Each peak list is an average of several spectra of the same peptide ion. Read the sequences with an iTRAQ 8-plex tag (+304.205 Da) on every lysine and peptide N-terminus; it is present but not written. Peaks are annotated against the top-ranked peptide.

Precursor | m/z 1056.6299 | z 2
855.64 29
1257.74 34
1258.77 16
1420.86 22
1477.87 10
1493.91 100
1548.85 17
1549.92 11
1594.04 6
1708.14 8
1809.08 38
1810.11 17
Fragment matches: 855.64 y(5); 1257.74 b(9); 1258.77 b(9) iso1; 1420.86 b(10); 1477.87 b(11); 1493.91 y(11); 1548.85 b(12); 1549.92 b(12) iso1
Putative peptide: TNVPLSELVYGALK, strong, 90%
Molecular formula: C83[13C]14H162N22[15N]2O27
Calculated monoisotopic mass: 2111.2452 Da
Matched intensity: 77%
Bond coverage: 5 of 13
Residues whose order the peaks leave open: T1-V3, P4-V9, L13-K14

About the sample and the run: Sampled organism(s): Arabidopsis thaliana. The experiment used CID for fragmentation. Fragment m/z values are accurate only to about 0.5.